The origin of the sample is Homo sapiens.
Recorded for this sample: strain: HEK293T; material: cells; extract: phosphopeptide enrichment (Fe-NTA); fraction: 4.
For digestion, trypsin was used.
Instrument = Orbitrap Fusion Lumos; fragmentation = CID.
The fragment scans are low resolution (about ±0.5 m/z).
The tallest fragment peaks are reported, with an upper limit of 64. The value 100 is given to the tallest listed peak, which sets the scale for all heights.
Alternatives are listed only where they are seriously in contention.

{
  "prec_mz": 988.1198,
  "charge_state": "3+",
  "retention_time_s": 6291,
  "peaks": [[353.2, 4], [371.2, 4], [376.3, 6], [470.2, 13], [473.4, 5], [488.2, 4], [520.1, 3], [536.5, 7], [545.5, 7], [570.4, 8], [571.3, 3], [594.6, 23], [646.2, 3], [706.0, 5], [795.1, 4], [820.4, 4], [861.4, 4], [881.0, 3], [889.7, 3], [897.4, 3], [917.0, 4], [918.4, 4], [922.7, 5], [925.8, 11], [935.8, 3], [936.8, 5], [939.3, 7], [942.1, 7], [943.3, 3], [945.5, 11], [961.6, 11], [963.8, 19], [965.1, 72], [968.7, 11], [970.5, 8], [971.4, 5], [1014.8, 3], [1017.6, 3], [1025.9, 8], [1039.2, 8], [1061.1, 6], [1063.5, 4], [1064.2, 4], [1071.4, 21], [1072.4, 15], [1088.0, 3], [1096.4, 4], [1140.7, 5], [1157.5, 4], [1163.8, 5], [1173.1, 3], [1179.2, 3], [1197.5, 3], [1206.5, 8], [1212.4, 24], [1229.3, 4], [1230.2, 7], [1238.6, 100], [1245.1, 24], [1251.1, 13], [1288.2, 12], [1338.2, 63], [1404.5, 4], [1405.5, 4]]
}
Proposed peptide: (ac)-ASSTVPVSAAGSANET(ph)PEIPDNVGDWLR
Probability correct: 75%
Lower-ranked matches: (ac)-ASSTVPVSAAGS(ph)ANETPEIPDNVGDWLR, 15%
The doubt is over which residue is modified.
From protein: Mitochondrial import receptor subunit TOM6 homolog (TOMM6, Q96B49)
Position in protein: 2-29
Protein's organism: Homo sapiens
Ion assignments (top candidate): 371.2 -> b4-H2O; 470.2 -> b5-H2O; 488.2 -> b5; 646.2 -> y5; 706.0 -> y12++; 897.4 -> b19-H3PO4++; 970.5 -> b11; 971.4 -> b11 iso1; 1025.9 -> y18++; 1071.4 -> y9; 1072.4 -> y9 iso1; 1096.4 -> y20++; 1245.1 -> b25++; 1338.2 -> y25++ or b26++